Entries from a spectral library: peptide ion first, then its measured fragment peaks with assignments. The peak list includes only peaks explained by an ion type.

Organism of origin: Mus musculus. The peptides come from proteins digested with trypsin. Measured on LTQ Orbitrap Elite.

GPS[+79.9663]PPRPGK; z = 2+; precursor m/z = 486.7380
129.102:322 [y1-H2O] 130.086:89 [y1-NH3] 147.113:162 [y1] 155.082:144 [b2] 224.103:333 [b3-H3PO4] 294.085:158 [a3]
322.080:270 [b3] 326.201:398 [y6++] 360.711:999 [y7-H3PO4++] 437.750:297 [parent-H3PO4++] 458.224:120 [y8++] 554.342:255 [y5]
651.395:693 [y6] 720.415:163 [y7-H3PO4]
ID confidence: very high